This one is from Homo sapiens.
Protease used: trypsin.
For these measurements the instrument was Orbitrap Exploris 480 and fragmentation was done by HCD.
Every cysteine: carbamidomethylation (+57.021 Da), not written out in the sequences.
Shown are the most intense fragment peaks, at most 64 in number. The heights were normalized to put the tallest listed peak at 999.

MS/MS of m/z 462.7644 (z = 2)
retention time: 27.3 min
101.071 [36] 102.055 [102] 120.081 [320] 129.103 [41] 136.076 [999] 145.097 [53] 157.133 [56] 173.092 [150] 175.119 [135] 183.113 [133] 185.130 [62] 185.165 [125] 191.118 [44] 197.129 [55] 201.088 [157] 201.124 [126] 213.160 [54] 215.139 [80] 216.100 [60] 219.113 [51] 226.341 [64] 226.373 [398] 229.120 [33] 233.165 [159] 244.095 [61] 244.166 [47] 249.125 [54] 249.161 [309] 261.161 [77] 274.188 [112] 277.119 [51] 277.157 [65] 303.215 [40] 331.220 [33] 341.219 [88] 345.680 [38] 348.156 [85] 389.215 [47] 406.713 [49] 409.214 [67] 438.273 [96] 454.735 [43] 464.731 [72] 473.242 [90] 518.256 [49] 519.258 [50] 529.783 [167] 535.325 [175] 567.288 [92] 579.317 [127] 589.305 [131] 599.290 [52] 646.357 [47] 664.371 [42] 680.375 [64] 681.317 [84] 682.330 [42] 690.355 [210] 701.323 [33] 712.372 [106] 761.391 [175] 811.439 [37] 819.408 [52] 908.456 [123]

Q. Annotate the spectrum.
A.
ion	m/z
y2	244.166
y3	341.219
y4	438.273
y5	535.325
y6	664.371
y7	811.439
b2	261.161
y1-H2O	129.103
y6-H2O	646.357
a2	233.165
imm(E)	102.055
imm(F)	120.081

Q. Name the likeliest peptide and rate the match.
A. IFEPPPPK
P(correct): 99%
Another precursor seems to contribute: YLAEFATGNDRK (3+), giving b2 277.157, y2 303.215, y5 589.305, y6 690.355, y7 761.391, y8 908.456